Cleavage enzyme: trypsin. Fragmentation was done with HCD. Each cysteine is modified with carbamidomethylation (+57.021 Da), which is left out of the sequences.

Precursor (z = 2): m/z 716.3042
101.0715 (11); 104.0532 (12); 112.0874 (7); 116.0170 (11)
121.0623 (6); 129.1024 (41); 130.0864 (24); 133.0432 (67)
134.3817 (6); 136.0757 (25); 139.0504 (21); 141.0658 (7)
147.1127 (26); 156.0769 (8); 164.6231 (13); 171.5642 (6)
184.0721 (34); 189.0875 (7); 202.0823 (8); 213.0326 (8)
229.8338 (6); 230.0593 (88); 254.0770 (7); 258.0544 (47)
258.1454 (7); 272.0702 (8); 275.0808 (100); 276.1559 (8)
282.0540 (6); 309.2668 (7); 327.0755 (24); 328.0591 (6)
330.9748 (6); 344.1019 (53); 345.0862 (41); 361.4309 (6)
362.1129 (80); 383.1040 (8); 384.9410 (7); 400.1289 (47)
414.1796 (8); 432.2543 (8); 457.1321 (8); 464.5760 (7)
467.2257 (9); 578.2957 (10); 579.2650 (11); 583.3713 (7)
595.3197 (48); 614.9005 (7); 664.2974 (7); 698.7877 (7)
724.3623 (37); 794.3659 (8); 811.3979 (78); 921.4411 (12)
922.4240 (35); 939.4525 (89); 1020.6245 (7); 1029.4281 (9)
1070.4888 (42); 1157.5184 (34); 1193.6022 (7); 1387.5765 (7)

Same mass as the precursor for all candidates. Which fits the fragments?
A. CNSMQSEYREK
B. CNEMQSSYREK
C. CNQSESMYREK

A, peptide CNSMQSEYREK. Compare the matched b and y ions: 12 for A, 7 for B and 7 for C.

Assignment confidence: 0.99
Peak annotations: imm Q = 101.07; imm M = 104.05; imm R-NH3 = 112.09; y1-H2O = 129.10; y1-NH3 = 130.09; a1 = 133.04; imm Y = 136.08; y1 = 147.11; NS-H2O internal = 184.07; NS internal = 202.08; b2-NH3 = 258.05; y2-H2O = 258.15; b2 = 275.08; y2 = 276.16; b3-H2O = 344.10; b3-NH3 = 345.09; b3 = 362.11; y3 = 432.25; y4-NH3 = 578.30; y9++ = 579.27; y4 = 595.32; y5 = 724.36; y6-NH3 = 794.37; y6 = 811.40; y7-H2O = 921.44; y7-NH3 = 922.42; y7 = 939.45; y8 = 1070.49; y9 = 1157.52